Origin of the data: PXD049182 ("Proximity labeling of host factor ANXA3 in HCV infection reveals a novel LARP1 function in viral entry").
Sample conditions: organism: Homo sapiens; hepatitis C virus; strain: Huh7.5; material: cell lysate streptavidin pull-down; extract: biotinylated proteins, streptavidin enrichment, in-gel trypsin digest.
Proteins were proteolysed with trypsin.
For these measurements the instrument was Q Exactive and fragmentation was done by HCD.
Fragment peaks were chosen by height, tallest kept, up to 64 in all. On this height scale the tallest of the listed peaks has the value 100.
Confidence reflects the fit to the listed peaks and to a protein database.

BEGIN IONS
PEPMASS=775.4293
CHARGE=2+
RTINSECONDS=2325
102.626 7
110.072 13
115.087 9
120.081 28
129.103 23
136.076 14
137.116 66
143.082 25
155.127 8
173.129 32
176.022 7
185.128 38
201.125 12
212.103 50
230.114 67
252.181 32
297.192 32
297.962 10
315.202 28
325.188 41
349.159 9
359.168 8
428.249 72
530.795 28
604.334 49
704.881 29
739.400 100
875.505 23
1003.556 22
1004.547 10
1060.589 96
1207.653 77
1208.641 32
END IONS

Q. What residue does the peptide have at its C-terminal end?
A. R (arginine).

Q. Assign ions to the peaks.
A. {"185.128": "y(1) +R(+10.01)", "428.249": "y(4) +TAA", "739.400": "y(7) +PVD", "875.505": "y(8) +K(+8.01)", "1003.556": "y(10) +GA", "1060.589": "y(11) +G", "530.795": "y(11)^2+", "1207.653": "y(12) +F", "604.334": "y(12)^2+", "143.082": "b(2) +AA", "230.114": "b(3) +S", "212.103": "b(3)-H2O", "325.188": "b(4)-H2O", "115.087": "a(2)", "173.129": "internal SI-CO", "201.125": "internal SI", "120.081": "immonium F"}

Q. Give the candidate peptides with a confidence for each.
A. AASIFGGAK(+8.01)PVDTAAR(+10.01)
ID confidence: 99%

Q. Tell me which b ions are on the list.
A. b2 and b3.